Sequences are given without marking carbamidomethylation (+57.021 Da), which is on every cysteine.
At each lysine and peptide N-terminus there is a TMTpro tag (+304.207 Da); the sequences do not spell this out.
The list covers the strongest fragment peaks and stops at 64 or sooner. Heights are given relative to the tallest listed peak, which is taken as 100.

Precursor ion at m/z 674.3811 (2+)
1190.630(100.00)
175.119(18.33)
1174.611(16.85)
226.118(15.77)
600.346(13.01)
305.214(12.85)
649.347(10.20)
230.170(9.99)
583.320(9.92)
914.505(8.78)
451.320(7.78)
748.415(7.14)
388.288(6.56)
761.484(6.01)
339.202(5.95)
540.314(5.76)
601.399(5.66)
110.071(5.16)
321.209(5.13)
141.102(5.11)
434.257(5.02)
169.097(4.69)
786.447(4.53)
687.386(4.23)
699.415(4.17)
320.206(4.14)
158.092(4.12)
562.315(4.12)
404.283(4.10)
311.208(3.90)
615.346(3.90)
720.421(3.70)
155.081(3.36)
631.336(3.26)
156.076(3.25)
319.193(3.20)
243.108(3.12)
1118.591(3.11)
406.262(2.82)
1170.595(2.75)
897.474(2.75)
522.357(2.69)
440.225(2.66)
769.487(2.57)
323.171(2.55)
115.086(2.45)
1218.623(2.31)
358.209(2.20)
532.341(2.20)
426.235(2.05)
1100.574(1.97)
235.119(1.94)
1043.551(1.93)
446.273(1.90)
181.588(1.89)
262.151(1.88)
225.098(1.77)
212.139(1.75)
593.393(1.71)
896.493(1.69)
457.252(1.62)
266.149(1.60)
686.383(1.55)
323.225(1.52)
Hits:
#1 EQSVPGALSR	almost certain, 99%
Molecular formula: C51[13C]7H99N15[15N]2O19 | Mass error: -0.2 ppm | Explained intensity: 36% | Bond coverage: 7 of 9 | Taxon: Mus musculus | Measured neutral mass: 1346.748 Da | Order not shown by the fragments: P5-G6, A7-L8
Assignments:
- 158.092: y1-NH3
- 175.119: y1
- 226.118: int PGA
- 262.151: y2
- 305.214: cleaved tag
- 339.202: int PGAL
- 358.209: y3-NH3
- 406.262: a1
- 426.235: int PGALS
- 434.257: b1
- 446.273: y4
- 562.315: b2
- 583.320: y6-NH3
- 600.346: y6
- 631.336: b3-H2O
- 649.347: b3
- 699.415: y7
- 720.421: a4
- 748.415: b4
- 786.447: y8
- 896.493: y9-H2O
- 897.474: y9-NH3
- 914.505: y9

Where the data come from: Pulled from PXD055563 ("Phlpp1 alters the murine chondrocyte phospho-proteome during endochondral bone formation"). Organism(s): Mus musculus. Sample details: material: chondrocytes; extract: total protein (unenriched); fraction: 07. Digestion: trypsin. The measurements were made on Orbitrap Fusion Lumos.